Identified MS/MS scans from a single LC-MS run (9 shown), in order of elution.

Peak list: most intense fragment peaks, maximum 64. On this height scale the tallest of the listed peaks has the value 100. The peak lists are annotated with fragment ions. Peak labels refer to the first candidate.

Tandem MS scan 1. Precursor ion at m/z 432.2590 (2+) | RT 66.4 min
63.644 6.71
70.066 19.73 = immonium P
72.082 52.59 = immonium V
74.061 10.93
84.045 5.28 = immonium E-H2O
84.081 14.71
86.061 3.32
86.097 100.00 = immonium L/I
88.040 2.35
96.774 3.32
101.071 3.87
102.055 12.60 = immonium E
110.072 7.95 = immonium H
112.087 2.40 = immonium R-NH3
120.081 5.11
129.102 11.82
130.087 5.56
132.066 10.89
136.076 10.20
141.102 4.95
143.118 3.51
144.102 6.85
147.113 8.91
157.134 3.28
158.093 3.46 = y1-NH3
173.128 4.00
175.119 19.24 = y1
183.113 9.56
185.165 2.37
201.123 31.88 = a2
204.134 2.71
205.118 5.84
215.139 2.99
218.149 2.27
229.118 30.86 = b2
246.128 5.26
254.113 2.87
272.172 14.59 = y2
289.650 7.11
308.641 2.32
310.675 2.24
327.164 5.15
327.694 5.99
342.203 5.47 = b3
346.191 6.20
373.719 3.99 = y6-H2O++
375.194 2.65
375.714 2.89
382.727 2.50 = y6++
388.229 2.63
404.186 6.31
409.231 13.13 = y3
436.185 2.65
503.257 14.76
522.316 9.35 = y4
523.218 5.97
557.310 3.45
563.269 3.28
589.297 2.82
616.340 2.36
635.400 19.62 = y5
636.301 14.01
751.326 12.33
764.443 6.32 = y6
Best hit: VEILHPR - confident, 99%
Modifications: none
Intensity explained: 58%
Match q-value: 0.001
Precursor neutral mass: 862.503 Da

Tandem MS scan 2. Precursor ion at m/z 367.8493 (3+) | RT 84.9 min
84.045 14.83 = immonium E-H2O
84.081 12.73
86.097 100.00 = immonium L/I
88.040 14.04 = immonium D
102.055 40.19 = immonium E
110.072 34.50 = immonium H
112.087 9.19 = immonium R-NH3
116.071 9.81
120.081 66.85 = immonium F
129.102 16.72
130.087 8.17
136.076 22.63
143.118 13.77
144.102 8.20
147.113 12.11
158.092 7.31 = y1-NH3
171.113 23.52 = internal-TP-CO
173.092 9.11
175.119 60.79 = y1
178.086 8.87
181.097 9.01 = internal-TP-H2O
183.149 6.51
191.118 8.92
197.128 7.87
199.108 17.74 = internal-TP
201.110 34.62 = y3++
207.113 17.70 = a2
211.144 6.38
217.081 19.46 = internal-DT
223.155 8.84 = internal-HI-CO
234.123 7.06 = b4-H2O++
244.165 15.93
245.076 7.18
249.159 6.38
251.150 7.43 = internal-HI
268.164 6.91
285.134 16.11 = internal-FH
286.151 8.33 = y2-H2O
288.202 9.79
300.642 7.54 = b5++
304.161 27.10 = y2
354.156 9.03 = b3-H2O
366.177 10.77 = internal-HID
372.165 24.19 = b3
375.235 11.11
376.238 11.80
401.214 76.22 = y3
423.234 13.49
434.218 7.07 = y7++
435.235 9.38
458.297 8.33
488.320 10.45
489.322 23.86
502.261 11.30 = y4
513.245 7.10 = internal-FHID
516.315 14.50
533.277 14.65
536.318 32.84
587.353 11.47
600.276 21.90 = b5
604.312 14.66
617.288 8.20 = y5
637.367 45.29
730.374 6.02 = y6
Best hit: SFHIDTPER - confident, 99%
Modifications: none
Intensity explained: 64%
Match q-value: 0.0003
Precursor neutral mass: 1100.526 Da

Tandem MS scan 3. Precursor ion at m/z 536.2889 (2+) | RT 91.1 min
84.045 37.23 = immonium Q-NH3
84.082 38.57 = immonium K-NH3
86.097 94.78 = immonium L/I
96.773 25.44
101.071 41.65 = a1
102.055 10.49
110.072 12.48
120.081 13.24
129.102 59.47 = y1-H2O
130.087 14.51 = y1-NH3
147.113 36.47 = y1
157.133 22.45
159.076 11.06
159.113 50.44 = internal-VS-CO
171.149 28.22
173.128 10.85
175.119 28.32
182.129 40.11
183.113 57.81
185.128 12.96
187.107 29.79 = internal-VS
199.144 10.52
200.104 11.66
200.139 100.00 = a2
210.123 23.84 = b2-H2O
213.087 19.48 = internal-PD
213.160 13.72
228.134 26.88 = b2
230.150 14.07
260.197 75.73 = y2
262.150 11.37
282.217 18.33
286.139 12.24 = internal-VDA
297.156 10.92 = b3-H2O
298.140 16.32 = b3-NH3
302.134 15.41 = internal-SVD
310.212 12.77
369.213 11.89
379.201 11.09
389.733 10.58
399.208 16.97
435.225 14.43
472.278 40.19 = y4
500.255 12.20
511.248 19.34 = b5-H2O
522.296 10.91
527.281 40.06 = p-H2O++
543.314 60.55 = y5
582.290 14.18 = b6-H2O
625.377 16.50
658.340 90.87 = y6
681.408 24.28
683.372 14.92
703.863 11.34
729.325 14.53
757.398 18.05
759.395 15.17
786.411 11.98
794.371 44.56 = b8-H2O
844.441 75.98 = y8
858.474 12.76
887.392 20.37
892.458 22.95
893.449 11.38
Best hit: QVSVDAPDIK - confident, 99%
Modifications: none
Intensity explained: 63%
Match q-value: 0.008
Precursor neutral mass: 1070.563 Da

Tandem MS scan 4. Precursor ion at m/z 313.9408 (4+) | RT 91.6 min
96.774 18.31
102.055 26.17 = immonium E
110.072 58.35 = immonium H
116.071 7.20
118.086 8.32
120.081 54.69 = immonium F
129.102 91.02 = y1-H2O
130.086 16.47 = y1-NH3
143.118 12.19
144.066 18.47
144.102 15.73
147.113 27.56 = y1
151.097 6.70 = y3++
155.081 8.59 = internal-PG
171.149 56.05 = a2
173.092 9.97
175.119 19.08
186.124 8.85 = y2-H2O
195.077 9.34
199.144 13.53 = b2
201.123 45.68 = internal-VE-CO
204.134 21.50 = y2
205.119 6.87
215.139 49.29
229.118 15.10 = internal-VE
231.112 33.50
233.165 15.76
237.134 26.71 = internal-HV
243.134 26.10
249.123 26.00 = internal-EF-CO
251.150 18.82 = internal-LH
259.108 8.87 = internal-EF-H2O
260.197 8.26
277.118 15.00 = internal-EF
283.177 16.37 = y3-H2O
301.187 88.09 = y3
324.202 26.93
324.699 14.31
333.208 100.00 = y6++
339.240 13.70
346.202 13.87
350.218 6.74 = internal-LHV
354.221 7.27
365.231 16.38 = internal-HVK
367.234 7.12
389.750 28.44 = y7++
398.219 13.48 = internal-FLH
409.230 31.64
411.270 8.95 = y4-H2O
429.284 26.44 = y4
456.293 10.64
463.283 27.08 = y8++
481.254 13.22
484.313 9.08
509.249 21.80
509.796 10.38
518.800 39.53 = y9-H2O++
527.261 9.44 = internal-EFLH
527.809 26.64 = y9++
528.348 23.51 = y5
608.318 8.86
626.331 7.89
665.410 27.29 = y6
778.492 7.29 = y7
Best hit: VVEFLHVKPGK - confident, 99%
Modifications: none
Intensity explained: 69%
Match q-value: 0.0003
Precursor neutral mass: 1251.734 Da

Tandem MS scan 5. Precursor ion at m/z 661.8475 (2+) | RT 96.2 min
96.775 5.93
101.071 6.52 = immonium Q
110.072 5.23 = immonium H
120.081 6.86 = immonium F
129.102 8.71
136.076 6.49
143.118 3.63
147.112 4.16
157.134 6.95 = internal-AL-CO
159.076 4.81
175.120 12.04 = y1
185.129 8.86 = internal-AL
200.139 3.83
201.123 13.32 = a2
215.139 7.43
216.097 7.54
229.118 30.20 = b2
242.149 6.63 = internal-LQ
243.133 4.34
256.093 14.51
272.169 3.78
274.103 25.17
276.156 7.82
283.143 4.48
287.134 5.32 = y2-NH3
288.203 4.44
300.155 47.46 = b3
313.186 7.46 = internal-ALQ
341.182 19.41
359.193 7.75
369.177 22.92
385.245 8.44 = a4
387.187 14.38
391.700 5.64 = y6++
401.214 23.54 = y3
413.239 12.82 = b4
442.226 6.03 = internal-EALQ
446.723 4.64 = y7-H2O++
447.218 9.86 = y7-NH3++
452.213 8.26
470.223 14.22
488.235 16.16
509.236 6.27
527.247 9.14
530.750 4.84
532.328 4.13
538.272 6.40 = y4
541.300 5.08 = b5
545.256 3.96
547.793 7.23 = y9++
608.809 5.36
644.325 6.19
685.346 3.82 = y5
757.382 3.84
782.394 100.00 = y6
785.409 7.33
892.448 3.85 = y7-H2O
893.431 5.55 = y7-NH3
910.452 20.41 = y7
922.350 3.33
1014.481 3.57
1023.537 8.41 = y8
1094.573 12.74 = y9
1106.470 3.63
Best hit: VEALQPFHPER - confident, 99%
Modifications: none
Intensity explained: 59%
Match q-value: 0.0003
Precursor neutral mass: 1321.680 Da

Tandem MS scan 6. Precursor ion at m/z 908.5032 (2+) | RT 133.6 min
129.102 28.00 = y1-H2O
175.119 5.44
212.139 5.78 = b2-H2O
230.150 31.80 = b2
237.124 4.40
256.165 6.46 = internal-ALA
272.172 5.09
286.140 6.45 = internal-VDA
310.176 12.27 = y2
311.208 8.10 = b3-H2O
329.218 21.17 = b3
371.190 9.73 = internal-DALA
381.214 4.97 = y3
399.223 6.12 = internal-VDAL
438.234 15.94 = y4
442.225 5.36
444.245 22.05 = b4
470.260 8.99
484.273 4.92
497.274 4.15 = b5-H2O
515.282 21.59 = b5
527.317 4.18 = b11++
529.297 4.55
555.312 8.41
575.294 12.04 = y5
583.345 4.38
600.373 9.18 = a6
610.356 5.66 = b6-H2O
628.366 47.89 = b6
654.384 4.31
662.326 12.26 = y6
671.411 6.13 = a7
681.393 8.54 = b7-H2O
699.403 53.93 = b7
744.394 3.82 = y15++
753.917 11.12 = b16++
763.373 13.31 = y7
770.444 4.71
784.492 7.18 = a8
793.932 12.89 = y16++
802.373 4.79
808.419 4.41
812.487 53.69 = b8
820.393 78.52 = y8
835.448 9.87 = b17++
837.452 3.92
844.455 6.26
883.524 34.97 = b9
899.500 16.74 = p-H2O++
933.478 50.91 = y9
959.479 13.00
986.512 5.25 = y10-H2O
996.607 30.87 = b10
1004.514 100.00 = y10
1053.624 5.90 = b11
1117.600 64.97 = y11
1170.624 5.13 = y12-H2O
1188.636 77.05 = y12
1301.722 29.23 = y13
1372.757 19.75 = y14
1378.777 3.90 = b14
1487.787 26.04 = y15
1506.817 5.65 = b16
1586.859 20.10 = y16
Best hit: TKVDALAIAIGTSHGAYK - confident, 99%
Modifications: none
Intensity explained: 92%
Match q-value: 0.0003
Precursor neutral mass: 1814.992 Da

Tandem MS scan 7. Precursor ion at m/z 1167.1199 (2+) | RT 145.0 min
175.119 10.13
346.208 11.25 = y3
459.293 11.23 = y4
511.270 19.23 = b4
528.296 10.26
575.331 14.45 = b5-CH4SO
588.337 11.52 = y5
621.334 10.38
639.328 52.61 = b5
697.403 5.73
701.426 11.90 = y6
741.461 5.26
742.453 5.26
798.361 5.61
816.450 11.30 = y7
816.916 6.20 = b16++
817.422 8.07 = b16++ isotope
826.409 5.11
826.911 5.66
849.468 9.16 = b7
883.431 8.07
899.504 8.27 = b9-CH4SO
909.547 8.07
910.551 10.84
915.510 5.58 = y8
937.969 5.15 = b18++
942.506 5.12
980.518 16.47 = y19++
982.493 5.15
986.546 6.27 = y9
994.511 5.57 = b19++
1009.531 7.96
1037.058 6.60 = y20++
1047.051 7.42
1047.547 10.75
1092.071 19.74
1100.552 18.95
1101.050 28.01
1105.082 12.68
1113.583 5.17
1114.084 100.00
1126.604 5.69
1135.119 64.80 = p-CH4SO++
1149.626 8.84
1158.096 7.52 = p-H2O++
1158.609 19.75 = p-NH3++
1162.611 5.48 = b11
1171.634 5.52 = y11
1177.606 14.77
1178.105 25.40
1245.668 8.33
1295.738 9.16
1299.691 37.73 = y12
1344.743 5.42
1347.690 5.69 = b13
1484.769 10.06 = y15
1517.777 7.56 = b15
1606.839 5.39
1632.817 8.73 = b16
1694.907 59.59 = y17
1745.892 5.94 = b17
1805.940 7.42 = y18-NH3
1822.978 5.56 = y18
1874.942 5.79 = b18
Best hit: IM(ox)IHQPLGGAQGQAVDIEIQAK - confident, 99%
Modifications: oxidation on M2
Intensity explained: 55%
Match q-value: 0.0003
Precursor neutral mass: 2332.225 Da

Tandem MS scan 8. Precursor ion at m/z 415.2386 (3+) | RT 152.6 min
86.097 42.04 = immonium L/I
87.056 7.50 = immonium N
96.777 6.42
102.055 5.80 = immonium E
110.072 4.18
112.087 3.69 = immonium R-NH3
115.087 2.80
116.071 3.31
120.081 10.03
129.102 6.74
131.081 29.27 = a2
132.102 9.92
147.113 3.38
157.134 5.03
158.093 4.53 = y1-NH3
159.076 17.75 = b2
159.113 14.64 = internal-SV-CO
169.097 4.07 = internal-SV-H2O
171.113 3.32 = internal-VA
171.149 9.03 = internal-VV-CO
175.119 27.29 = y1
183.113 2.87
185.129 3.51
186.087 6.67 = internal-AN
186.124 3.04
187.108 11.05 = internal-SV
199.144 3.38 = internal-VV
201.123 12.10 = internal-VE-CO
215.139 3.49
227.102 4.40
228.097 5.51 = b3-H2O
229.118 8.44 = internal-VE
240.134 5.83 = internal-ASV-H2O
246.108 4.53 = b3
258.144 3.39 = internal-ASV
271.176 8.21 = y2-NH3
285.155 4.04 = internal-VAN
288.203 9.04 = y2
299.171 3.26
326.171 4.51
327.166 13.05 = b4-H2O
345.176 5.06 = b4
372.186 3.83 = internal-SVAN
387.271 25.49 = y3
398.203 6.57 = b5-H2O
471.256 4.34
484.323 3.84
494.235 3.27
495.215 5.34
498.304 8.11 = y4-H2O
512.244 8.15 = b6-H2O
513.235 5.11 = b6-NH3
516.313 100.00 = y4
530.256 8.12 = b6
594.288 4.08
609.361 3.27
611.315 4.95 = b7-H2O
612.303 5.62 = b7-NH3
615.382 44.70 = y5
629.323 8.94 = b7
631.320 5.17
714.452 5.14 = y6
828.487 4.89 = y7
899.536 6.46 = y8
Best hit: SASVANVVEVLR - confident, 99%
Modifications: none
Intensity explained: 83%
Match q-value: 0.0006
Precursor neutral mass: 1242.694 Da

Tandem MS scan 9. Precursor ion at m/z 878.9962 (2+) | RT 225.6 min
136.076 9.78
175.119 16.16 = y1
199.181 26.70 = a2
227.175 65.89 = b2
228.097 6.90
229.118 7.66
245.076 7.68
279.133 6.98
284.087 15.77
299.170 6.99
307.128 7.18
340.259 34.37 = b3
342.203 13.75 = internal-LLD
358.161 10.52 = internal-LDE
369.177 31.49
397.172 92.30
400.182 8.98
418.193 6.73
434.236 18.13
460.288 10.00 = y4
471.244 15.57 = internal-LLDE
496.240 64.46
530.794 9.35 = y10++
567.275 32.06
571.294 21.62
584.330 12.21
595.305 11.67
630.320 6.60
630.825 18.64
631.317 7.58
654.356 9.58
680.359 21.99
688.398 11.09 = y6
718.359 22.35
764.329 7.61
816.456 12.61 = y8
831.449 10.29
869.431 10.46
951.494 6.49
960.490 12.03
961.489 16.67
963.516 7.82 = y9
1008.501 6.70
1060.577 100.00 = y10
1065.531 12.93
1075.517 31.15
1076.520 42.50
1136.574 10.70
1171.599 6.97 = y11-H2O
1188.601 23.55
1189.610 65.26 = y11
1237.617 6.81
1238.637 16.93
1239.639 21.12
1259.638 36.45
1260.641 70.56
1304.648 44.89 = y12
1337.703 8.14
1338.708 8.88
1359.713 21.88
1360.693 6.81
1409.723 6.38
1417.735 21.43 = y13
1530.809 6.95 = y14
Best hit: LLLLDEPFGALDALTR - confident, 99%
Modifications: none
Intensity explained: 36%
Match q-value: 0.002
Precursor neutral mass: 1755.978 Da

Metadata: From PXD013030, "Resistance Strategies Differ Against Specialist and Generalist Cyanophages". The study examines how naturally resistant marine Synechococcus cyanobacteria resist infection by specialist and generalist cyanophages, and whether resistance acts outside the cell (blocking entry) or inside it (arrest during infection). Proteomics was run on cyanobacterial cultures infected with cyanophages, plus an uninfected culture. Sample details: organism: Synechococcus; treatment: cyanophage infection. Digestion was done with trypsin. MS instrument: Q Exactive | fragmentation: HCD.